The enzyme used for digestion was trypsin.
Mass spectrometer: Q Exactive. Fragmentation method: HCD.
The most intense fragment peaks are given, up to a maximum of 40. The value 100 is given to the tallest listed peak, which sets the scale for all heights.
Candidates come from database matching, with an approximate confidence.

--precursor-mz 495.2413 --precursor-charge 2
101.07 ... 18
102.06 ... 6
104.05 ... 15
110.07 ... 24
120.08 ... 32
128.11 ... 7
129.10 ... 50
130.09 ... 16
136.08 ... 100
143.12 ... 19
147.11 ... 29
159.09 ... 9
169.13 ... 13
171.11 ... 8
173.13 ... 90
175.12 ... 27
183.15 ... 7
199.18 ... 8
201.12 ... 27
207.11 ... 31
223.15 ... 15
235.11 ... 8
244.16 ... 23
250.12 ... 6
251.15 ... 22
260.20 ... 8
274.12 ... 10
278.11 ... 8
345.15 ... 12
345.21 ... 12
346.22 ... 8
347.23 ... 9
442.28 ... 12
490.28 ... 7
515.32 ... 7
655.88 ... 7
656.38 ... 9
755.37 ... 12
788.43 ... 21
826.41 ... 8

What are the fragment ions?
147.11 → y1 +K
260.20 → y2 +L
347.23 → y3 +S
755.37 → y6 +YNM
826.41 → y7 +A
235.11 → b2 +YA
129.10 → y1-H2O
130.09 → y1-NH3
207.11 → a2
104.05 → imm(M)
136.08 → imm(Y)

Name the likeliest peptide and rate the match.
YAYNMSLK
Reliability: 99%

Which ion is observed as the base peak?
m/z 136.08, ion imm(Y), the immonium ion of tyrosine.